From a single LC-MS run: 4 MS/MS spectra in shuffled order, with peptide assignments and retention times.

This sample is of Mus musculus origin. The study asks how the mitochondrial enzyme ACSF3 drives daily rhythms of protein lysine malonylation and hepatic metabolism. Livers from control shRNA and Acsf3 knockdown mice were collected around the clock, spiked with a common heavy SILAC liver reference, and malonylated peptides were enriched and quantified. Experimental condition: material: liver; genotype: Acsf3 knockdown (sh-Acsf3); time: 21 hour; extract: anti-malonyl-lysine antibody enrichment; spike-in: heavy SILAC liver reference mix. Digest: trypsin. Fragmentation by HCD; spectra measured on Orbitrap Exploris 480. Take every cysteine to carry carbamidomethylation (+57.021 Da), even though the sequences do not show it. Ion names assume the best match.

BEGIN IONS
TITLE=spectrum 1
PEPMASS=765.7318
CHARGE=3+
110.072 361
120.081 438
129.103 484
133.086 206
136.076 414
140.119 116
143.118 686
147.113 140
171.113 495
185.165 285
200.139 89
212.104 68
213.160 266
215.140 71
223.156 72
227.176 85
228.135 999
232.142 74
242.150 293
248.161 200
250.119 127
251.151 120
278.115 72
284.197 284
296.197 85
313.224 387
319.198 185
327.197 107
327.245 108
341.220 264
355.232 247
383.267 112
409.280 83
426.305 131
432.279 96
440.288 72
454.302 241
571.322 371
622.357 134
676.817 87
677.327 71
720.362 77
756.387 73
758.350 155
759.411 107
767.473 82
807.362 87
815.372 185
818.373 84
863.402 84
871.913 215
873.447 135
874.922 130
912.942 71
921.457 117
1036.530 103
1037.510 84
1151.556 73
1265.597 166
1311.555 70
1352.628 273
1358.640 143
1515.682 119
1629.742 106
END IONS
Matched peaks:
- y1+, 147.11
- y2+, 248.16
- y3+, 319.20
- y4+, 432.28
- y5+, 622.36
- y6+, 759.41
- y8+, 1036.53
- y9+, 1151.56
- y10+, 1265.60
- y11+, 1352.63
- y11++, 676.82
- y12+, 1515.68
- y12++, 758.35
- y13+, 1629.74
- y13++, 815.37
- y14++, 871.91
- y15++, 921.46
- b2+, 171.11
- b3+, 228.14
- b4+, 341.22
- b5+, 454.30
- y1-H2O+, 129.10
- y14-NH3++, 863.40
- y15-NH3++, 912.94
- a2+, 143.12
- a3+, 200.14
- a4+, 313.22
- a5+, 426.31
- int(LV-CO), 185.17
- int(LV), 213.16
- int(LL), 227.18
- int(AGL), 242.15
- int(NY-CO), 250.12
- int(NY), 278.12
- int(GLL), 284.20
- int(AGLL), 355.23
- int(GLLV), 383.27
- int(LVLN), 440.29
- imm. H, 110.07
- imm. Y, 136.08
Likeliest peptide: VAGLLVLNYSNDYNHW(+3.99)LATK
How sure: 0.90
Recorded at 72.8 min

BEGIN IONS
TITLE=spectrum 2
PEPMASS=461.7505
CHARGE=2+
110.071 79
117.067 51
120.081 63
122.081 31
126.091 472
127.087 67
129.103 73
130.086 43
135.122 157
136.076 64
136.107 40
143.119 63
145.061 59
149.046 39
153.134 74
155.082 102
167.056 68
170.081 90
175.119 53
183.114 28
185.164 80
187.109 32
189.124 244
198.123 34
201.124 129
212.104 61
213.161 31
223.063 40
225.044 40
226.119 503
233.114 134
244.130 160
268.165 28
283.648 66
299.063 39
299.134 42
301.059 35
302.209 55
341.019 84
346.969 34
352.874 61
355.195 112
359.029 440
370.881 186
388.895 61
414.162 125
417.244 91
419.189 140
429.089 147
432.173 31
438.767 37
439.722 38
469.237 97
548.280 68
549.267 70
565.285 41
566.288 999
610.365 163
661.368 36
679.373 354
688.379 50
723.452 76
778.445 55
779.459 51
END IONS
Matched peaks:
- y1+, 153.13
- y2+, 268.17
- y3+, 355.20
- y4+, 469.24
- y5+, 566.29
- y5++, 283.65
- y6+, 679.37
- y7+, 778.45
- b2+, 145.06
- b3+, 244.13
- y1-H2O+, 135.12
- y1-NH3+, 136.11
- y5-H2O+, 548.28
- y5-NH3+, 549.27
- y6-H2O+, 661.37
- b3-H2O+, 226.12
- a2+, 117.07
- int(PNS), 299.13
- int(PNSD), 414.16
Likeliest peptide: GSVLPNSDK(+6.02)
How sure: 0.99
Recorded at 20.3 min

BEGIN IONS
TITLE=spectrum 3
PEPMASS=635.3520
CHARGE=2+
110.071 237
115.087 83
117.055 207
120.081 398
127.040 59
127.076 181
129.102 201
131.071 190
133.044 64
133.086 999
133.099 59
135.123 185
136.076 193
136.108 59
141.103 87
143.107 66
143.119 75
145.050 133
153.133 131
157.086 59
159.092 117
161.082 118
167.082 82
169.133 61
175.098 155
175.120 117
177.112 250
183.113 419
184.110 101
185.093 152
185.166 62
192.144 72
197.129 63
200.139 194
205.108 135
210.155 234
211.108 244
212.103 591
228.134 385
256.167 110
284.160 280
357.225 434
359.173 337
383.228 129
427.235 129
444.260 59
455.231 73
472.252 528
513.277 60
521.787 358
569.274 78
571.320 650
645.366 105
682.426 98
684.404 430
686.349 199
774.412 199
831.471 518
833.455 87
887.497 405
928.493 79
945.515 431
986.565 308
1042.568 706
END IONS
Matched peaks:
- y1+, 153.13
- y2+, 210.16
- y3+, 357.23
- y4+, 472.25
- y5+, 571.32
- y6+, 684.40
- y7+, 831.47
- y8+, 945.52
- y9+, 1042.57
- y9++, 521.79
- b2+, 228.13
- y1-H2O+, 135.12
- y1-NH3+, 136.11
- y2-H2O+, 192.14
- y8-NH3+, 928.49
- y9-NH3++, 513.28
- b2-NH3+, 211.11
- b5-NH3+, 569.27
- a2+, 200.14
- int(NP-CO), 184.11
- int(NP), 212.10
- int(PNF), 359.17
- int(PNFLVD), 686.35
- imm. F, 120.08
Likeliest peptide: LNPNFLVDFGK(+6.02)
How sure: 0.99
Recorded at 70.2 min

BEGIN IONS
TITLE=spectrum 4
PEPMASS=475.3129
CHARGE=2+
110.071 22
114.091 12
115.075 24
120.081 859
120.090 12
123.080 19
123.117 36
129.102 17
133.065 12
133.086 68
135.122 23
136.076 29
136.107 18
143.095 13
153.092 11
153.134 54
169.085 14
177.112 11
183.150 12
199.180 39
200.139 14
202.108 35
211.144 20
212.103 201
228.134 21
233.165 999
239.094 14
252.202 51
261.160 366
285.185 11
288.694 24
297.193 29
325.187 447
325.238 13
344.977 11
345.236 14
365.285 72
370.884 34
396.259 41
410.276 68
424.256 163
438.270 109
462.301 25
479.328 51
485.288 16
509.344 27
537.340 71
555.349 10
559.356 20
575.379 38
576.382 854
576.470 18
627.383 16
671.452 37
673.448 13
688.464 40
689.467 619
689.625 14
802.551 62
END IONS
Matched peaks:
- y1+, 153.13
- y2+, 252.20
- y3+, 365.29
- y4+, 479.33
- y5+, 576.38
- y5++, 288.69
- y6+, 689.47
- y6++, 345.24
- y7+, 802.55
- b2+, 261.16
- y1-H2O+, 135.12
- y1-NH3+, 136.11
- y4-NH3+, 462.30
- y5-NH3+, 559.36
- a2+, 233.17
- int(IP-CO), 183.15
- int(NI-CO), 200.14
- int(IP), 211.14
- int(PN), 212.10
- int(NI), 228.13
- int(IPN), 325.19
- int(PNIV), 424.26
- int(IIPN), 438.27
- imm. F, 120.08
Likeliest peptide: FIIPNIVK(+6.02)
How sure: 0.99
Recorded at 64.2 min